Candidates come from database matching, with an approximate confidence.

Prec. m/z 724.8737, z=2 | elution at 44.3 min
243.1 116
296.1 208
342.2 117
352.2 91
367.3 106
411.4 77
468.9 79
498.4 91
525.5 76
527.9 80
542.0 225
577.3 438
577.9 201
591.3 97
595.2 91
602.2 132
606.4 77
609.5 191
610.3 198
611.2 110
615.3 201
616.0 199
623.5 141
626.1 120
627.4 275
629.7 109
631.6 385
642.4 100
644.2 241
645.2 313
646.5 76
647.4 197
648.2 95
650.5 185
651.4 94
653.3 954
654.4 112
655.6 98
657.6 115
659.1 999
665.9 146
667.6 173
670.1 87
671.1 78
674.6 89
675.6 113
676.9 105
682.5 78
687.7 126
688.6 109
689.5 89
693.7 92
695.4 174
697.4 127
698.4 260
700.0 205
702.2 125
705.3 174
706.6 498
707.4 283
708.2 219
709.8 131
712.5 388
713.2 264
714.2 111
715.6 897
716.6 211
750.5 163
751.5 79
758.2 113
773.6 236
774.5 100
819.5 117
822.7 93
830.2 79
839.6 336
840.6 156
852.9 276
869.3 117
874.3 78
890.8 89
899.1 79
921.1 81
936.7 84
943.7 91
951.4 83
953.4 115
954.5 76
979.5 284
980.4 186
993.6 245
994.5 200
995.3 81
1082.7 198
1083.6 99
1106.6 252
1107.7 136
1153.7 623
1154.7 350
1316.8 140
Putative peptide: RLEVEVLNEAYN, firm, 99%
PTMs: none
Elemental formula: C63H101N17O22
Error: +1.5 ppm
Source protein: Chorismate mutase subfamily protein (ACA1_187750, L8GTD0)
Protein's organism: Acanthamoeba castellanii
Order not fixed by the main ion series: R1-V4, V6-L7
Explained peaks: 659.1 b11^2 | 715.6 precursor-H2O^2 | 1153.7 b10 | 577.3 b10^2 | 1154.7 b10 iso1 | 839.6 b7 | 627.4 b5 | 296.1 y2 | 610.3 y5 or b5-NH3 | 1082.7 b9 | 609.5 b5-H2O | 840.6 b7 iso1 | 1316.8 b11 | 953.4 b8 | 367.3 y3 | 1083.6 b9 iso1 | 498.4 b4 | 936.7 b8-NH3 | 951.4 y8 | 954.5 b8 iso1

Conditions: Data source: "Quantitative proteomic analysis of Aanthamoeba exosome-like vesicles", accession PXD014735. Sample organism: Acanthamoeba castellanii. The sample: strain: ATCC 30010; material: extracellular vesicles from culture supernatant; medium: PYG medium (proteose peptone yeast extract glucose); extract: exosome-like vesicle protein, trypsin digest, desalted. enzyme=trypsin. Which instrument and fragmentation? LTQ Orbitrap and CID. Expect fragment mass errors of up to 0.5 m/z.